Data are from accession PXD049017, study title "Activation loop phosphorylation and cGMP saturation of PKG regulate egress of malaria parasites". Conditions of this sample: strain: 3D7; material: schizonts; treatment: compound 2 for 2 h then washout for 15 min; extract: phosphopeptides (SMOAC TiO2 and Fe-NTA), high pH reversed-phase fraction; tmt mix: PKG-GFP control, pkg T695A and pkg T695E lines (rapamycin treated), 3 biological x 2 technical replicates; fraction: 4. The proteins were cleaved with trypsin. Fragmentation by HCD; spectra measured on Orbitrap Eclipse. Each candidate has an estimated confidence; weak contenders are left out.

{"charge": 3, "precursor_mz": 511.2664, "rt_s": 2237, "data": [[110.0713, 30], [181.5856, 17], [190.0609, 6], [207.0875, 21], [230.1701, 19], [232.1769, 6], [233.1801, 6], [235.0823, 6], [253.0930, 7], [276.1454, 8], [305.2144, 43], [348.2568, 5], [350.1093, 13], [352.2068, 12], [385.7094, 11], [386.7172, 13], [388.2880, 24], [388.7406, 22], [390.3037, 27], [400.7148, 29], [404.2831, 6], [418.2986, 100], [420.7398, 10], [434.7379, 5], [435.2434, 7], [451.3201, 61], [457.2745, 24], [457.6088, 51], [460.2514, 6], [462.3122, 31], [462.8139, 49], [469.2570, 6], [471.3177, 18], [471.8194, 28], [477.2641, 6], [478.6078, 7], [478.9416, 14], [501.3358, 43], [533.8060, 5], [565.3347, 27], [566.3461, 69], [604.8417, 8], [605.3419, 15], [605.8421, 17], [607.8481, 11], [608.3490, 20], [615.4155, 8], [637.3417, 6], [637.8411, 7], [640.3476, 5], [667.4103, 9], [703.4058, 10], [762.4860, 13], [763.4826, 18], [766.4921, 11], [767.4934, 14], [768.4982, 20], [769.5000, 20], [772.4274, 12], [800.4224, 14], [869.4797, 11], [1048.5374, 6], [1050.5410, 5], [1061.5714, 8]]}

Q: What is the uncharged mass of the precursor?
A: Result 1530.777 Da; calc: (m/z − 1.00728) × 3.

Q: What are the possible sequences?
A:
#1 [TMTpro]-LM[Oxidation]PS[Phospho]HDK[TMTpro]	99%

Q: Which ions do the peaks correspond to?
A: 110.07 is immonium H, 305.21 is intact tag, 352.21 is y3 2+, 386.72 is y4-H3PO4 2+, 390.30 is a1, 418.30 is b1, 434.74 is b5-H3PO4 2+, 435.24 is y5-H3PO4 2+, 451.32 is y1, 478.61 is p-H3PO4 3+, 501.34 is b2-CH4SO, 565.33 is b2, 566.35 is y2, 703.41 is y3, 772.43 is y4-H3PO4, 869.48 is y5-H3PO4

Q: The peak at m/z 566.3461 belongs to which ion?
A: You are looking at y2 at m/z 566.3461, which corresponds to the last 2 residues (DK), charge 1+.

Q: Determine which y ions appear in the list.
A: y1, y2 and y3.